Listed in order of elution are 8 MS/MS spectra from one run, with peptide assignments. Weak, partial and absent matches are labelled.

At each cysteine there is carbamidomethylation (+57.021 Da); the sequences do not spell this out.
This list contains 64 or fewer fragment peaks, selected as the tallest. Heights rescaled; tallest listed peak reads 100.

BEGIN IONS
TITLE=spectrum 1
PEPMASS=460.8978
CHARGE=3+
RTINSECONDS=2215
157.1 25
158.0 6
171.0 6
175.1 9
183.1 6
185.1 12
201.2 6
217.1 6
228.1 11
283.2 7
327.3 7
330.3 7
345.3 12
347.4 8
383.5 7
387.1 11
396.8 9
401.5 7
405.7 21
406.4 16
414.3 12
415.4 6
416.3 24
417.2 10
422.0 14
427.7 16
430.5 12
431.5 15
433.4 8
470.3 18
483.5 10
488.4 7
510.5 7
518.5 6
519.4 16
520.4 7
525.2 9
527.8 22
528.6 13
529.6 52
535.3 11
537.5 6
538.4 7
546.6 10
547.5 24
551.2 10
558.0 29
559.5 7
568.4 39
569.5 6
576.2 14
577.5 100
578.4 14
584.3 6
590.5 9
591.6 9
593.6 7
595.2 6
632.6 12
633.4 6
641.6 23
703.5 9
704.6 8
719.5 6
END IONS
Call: VKVDEVGAEALGR and a calcium ion in place of two protons (+37.947 Da), position not fixed by the fragments (probable)
Ion assignments: y1-18 at 157.1, y1 at 175.1, b2 at 228.1, y3 at 345.3, b7^2 at 383.5, y8^2 at 387.1, y4 at 416.3, y4 isotope at 417.2, y9^2 at 470.3, b9^2 at 483.5, y10^2 at 527.8, y11-18^2 at 568.4, y11^2 at 577.5, y12^2 at 641.6

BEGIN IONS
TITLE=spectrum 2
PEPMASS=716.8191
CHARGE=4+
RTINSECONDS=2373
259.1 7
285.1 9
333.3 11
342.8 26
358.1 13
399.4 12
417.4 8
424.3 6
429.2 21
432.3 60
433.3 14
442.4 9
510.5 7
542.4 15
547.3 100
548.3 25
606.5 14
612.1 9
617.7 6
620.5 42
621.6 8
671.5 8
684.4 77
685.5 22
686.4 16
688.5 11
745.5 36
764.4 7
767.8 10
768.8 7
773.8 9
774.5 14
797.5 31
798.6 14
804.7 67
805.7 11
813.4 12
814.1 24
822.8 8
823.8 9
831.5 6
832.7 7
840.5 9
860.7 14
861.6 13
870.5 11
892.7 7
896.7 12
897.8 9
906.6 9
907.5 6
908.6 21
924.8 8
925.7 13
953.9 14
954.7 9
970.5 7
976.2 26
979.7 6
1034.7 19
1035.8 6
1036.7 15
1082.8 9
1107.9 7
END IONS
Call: VGQLEEQCQEPCQDTVKIHDVTGR and a calcium ion in place of two protons (+37.947 Da), position not fixed by the fragments (probable)
Ion assignments: y3 at 333.3, y6^2 at 342.8, y7^2 at 399.4, y4 at 432.3, y4 isotope at 433.3, y5 at 547.3, y5 isotope at 548.3, b10^2 at 620.5, y6 at 684.4, y6 isotope at 685.5, y7 at 797.5, y7 isotope at 798.6, b14^2 at 870.5, y8 at 925.7, b16^2 at 970.5, b17^2 at 1034.7

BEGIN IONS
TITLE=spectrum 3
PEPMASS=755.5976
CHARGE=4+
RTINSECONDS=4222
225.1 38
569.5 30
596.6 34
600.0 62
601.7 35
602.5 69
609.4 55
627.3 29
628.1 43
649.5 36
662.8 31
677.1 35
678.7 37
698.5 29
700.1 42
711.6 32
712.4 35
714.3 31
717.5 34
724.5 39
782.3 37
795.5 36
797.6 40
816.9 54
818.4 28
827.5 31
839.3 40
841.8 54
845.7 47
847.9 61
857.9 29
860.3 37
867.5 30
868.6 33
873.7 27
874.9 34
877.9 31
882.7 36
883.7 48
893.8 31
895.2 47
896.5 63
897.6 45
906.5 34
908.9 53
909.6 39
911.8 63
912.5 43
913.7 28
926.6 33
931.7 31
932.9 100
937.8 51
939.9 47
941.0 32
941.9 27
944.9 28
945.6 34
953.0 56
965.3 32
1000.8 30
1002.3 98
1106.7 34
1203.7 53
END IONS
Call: SHCIAEVDKDAVPENLPPLTADFAEDK, carrying a calcium ion in place of two protons (+37.947 Da) at an undetermined site (probable)
Ion assignments: b2 at 225.1, y5 at 609.4, b6 at 698.5, y6 at 724.5, y7 or b14^2 at 795.5, y23^3 at 841.8, y15^2 at 847.9, y8 at 896.5, b16^2 at 908.9, y25^3 or y17^2 at 932.9, y10 at 1106.7, y11 at 1203.7

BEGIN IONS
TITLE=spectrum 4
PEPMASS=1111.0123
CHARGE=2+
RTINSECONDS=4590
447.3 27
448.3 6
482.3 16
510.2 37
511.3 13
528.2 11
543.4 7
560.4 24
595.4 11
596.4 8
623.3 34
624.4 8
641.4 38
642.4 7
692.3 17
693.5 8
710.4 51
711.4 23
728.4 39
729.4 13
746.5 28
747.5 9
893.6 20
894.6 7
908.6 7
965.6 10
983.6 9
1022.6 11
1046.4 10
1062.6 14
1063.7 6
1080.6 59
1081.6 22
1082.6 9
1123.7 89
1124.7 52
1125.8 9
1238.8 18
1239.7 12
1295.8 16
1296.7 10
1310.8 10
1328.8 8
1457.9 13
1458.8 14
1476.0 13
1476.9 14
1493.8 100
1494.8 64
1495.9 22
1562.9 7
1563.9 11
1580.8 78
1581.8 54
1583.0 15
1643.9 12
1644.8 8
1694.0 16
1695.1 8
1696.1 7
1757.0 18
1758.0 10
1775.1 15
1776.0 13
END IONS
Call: EGFGHLSPTGN[Deamidated]TEFWLGNEK (confident)
Ion assignments: y4 at 447.3, y4 isotope at 448.3, b5-18 at 510.2, b5-18 isotope at 511.3, b5 at 528.2, y5-17 at 543.4, y5 at 560.4, b6-18 at 623.3, b6 at 641.4, b6 isotope at 642.4, b7-18 at 710.4, b7-18 isotope at 711.4, b7 at 728.4, y6 at 746.5, y7 at 893.6, y7 isotope at 894.6, b9-18 at 908.6, b10-18 at 965.6, b10 at 983.6, y8 at 1022.6, b11-18 at 1080.6, b11-18 isotope at 1081.6, y9 at 1123.7, y9 isotope at 1124.7, y10 at 1238.8, y10 isotope at 1239.7, y11 at 1295.8, y11 isotope at 1296.7, b13 at 1328.8, y13 at 1493.8, y13 isotope at 1494.8, y14-18 at 1562.9, y14-17 at 1563.9, y14 at 1580.8, y14 isotope at 1581.8, b15-18 at 1643.9, y15 at 1694.0, y15 isotope at 1695.1

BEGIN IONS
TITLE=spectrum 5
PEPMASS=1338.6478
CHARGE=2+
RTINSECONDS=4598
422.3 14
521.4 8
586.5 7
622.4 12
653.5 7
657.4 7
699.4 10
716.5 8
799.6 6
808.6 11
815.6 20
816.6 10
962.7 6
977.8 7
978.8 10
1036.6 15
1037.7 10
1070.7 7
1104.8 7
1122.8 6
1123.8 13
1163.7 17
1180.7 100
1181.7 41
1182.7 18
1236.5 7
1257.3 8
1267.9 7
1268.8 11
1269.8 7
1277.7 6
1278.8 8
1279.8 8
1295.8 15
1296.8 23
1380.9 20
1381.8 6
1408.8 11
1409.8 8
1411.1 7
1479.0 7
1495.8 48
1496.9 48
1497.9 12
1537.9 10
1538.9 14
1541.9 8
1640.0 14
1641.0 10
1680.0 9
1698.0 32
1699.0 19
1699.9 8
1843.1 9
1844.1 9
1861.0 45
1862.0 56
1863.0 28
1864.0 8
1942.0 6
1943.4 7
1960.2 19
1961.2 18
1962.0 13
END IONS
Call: AKQQFLVYCEIDGSGNGWTVFQK as its M+1 isotope (confident)
Ion assignments: y3 at 422.3, y4 at 521.4, b5-17 at 586.5, y5 at 622.4, b6-17 at 699.4, b6 at 716.5, y6 at 808.6, b7 at 815.6, b7 isotope at 816.6, y8-17 at 962.7, b8 at 978.8, y9 at 1036.6, y9 isotope at 1037.7, y10 at 1123.8, y11-17 at 1163.7, y11 at 1180.7, y11 isotope at 1181.7, b10 at 1267.9, y12-18 at 1277.7, y12-17 at 1278.8, y12-17 isotope at 1279.8, y12 at 1295.8, b11 at 1380.9, b11 isotope at 1381.8, y13 at 1408.8, y13 isotope at 1409.8, b12-17 at 1479.0, b12 at 1495.8, b12 isotope at 1496.9, y14 at 1537.9, b14 at 1640.0, b14 isotope at 1641.0, b15-17 or y15-18 at 1680.0, y15 at 1698.0, y15 isotope at 1699.0, y16-18 at 1843.1, y16-18 isotope at 1844.1, y16 at 1861.0, y16 isotope at 1862.0, y17-18 at 1942.0, y17 at 1960.2, y17 isotope at 1961.2

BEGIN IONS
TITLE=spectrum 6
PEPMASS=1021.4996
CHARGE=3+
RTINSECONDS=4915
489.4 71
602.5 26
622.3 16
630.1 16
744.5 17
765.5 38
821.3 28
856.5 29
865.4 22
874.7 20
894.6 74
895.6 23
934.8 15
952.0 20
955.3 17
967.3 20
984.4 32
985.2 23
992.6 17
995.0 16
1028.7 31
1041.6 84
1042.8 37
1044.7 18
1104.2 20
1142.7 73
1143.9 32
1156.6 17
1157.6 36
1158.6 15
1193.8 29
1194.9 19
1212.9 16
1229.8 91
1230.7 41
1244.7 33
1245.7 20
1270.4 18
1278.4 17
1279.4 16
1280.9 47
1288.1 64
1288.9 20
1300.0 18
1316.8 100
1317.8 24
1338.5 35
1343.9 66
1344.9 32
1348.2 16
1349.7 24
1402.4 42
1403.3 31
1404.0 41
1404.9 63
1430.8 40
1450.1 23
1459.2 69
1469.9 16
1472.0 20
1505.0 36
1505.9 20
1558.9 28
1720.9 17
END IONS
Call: SVEDLRN[Deamidated]NVESVSQTSSSTFEYITQLK (possible) or SVEDLRNN[Deamidated]VESVSQTSSSTFEYITQLK (unlikely)
The doubt is over which residue is modified.
Ion assignments under the best match: y4 at 489.4, y5 at 602.5, y6 at 765.5, y7 at 894.6, y7 isotope at 895.6, b18-18^2 at 952.0, b9 at 1028.7, y8 at 1041.6, y8 isotope at 1042.8, y9 at 1142.7, y9 isotope at 1143.9, b10 at 1157.6, b10 isotope at 1158.6, y10 at 1229.8, y10 isotope at 1230.7, b11 at 1244.7, b11 isotope at 1245.7, y11 at 1316.8, y11 isotope at 1317.8, b24^2 at 1338.5, b12 at 1343.9, b12 isotope at 1344.9, b25^2 at 1402.4, b13 at 1430.8, b26^2 at 1459.2, y13 at 1505.0, y13 isotope at 1505.9, b14 at 1558.9

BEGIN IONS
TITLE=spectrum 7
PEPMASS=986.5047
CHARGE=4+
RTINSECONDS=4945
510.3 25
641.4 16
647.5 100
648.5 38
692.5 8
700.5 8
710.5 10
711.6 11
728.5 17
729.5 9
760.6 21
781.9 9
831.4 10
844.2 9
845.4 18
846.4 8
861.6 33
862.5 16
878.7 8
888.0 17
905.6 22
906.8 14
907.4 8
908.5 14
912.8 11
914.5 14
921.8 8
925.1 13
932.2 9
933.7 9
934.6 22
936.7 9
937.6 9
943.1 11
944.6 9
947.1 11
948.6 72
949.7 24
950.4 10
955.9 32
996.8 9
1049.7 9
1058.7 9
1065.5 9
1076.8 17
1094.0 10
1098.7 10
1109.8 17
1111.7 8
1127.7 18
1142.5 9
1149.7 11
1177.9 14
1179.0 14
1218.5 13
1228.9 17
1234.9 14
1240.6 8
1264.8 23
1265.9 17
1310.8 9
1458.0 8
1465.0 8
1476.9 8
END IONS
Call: EGFGHLSPTGN[Deamidated]TEFWLGNEKIHLISTQSTIPYVLR (likely) or EGFGHLSPTGNTEFWLGN[Deamidated]EKIHLISTQSTIPYVLR (unlikely)
The doubt is over which residue is modified.
Ion assignments under the best match: b5-18 at 510.3, b6 at 641.4, y5 at 647.5, y5 isotope at 648.5, b7-18 at 710.5, b7 at 728.5, b7 isotope at 729.5, y6 at 760.6, b15^2 at 831.4, y7 at 861.6, y7 isotope at 862.5, y8 at 948.6, y8 isotope at 949.7, y9-18 at 1058.7, y9 at 1076.8, b11 at 1098.7, b21-18^2 at 1149.7, y21^2 at 1234.9, y11 at 1264.8, y11 isotope at 1265.9

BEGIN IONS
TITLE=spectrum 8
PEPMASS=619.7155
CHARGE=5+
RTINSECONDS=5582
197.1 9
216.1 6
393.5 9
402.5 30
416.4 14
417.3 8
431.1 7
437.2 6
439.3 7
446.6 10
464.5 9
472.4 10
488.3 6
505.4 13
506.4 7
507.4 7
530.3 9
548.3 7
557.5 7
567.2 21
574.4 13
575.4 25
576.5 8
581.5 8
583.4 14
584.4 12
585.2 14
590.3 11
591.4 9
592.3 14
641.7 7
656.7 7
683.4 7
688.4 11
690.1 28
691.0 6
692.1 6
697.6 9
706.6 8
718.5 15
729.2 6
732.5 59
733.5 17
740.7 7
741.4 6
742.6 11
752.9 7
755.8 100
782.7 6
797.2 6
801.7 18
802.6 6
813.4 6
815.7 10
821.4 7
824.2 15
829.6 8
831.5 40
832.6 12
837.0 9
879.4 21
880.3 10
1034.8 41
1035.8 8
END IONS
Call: VEKFDLVPVPPNLYGDFFTGDAYVILK + a calcium ion in place of two protons (+37.947 Da) (site open) (possible)
Ion assignments: b7^2 at 416.4, y4 at 472.4, y6-18 at 688.4, y6 at 706.6, b6 at 732.5, b6 isotope at 733.5, y13^2 at 742.6, y7 at 821.4, y14^2 at 824.2, b7 at 831.5, b7 isotope at 832.6, y18^2 at 1034.8

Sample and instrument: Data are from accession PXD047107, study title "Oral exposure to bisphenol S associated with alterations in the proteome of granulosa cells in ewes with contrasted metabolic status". Sample: Ovis aries. Experimental condition: strain: Ile-de-France; material: granulosa cells from preovulatory follicles; fraction: gel band 1. Digestion enzyme: trypsin. Measurements were performed with LTQ Orbitrap Velos as the instrument. Fragment m/z values are accurate only to about 0.5.